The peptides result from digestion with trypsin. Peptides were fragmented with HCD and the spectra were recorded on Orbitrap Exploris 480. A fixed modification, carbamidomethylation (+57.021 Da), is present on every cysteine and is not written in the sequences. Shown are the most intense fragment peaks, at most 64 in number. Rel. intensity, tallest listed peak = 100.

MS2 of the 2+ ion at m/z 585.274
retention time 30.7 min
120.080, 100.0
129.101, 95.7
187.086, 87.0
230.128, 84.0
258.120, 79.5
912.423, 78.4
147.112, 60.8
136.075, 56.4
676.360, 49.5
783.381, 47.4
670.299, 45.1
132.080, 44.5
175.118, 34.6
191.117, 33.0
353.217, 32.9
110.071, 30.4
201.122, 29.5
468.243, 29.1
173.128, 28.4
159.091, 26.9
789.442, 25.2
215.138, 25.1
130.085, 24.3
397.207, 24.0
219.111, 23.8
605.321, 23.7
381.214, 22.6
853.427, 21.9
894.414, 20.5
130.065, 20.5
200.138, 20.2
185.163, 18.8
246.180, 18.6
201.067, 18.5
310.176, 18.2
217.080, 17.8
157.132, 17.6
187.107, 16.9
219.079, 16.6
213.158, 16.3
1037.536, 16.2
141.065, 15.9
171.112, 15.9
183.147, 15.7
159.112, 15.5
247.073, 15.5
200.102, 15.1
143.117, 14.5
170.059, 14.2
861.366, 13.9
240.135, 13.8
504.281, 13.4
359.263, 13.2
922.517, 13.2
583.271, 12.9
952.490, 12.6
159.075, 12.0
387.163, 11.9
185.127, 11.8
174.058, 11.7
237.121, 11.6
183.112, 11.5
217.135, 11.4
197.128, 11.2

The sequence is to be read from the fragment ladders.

With m/z 585.274 and charge 2+, the precursor has a neutral mass of 1168.533 Da.

y ladder, starting at 19.018 for water plus a proton, read from the C-terminus:
y1 147.112: +128.094 = K
y2 310.176: +163.064 = Y
y3 397.207: +87.031 = S
y4 468.243: +71.036 = A
y5 583.271: +115.028 = D
y6 670.299: +87.028 = S
y7 783.381: +113.082 = L/I
y8 912.423: +129.042 = E
Step from the final y ion to the whole peptide (MH+): 257.12 = tentatively A + W, or E + K, or E + Q, order unknown

b ladder, starting at 1.007 for a proton, read from the N-terminus:
b2 258.120: +257.113 = tentatively A + W, or E + Q, order unknown
b3 387.163: +129.043 = E

Combined: (257.113 Da)ELSDASYK. These steps give only the mass of each gap. Mass does not tell L from I, so L stands for either.

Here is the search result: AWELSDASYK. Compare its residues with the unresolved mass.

The gap of 257.113 is AW, calculated 257.116.
Whole peptide: calculated 1168.540 Da, measured 1168.533.

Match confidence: 90%
Assigned peaks: y1-18 at 129.101; a2 at 230.128; b2 at 258.120; y8 at 912.423; y1 at 147.112; imm(Y) at 136.075; y7 at 783.381; y6 at 670.299; y4 at 468.243; imm(W) at 159.091; y1-17 at 130.085; y3 at 397.207; y8-18 at 894.414; y2 at 310.176; y5 at 583.271; b3 at 387.163